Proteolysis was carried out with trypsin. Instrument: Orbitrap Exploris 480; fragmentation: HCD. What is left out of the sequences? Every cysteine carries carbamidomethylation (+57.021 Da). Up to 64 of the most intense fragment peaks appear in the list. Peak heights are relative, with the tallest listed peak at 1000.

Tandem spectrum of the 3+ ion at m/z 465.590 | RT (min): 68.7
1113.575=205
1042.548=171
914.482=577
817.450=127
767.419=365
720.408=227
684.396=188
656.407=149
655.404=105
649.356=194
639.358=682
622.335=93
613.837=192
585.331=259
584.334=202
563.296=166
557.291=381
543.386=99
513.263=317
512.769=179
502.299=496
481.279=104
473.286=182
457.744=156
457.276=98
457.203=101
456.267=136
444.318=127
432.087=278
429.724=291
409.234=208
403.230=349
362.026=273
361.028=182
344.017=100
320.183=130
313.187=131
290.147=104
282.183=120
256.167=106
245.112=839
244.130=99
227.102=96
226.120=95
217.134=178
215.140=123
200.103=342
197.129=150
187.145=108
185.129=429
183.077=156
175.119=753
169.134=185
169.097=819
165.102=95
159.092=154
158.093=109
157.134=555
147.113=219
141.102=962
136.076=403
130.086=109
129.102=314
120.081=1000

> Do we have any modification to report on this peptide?
No, nothing to report.

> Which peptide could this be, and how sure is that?
PALAQFQHVLDR (confidence 99%)

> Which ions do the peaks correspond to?
175.12 is y1 | 290.15 is y2 | 403.23 is y3 | 502.30 is y4 | 639.36 is y5 | 320.18 is y5²⁺ | 767.42 is y6 | 914.48 is y7 | 457.74 is y7²⁺ | 1042.55 is y8 | 1113.58 is y9 | 557.29 is y9²⁺ | 613.84 is y10²⁺ | 649.36 is y11²⁺ | 169.10 is b2 | 282.18 is b3 | 481.28 is b5 | 158.09 is y1-NH3 | 622.34 is y5-NH3 | 512.77 is y8-H2O²⁺ | 513.26 is y8-NH3²⁺ | 141.10 is a2 | 157.13 is int(AL-CO) | 185.13 is int(AL) | 200.10 is int(AQ) | 256.17 is int(ALA) | 313.19 is int(LAQ) | 120.08 is immonium F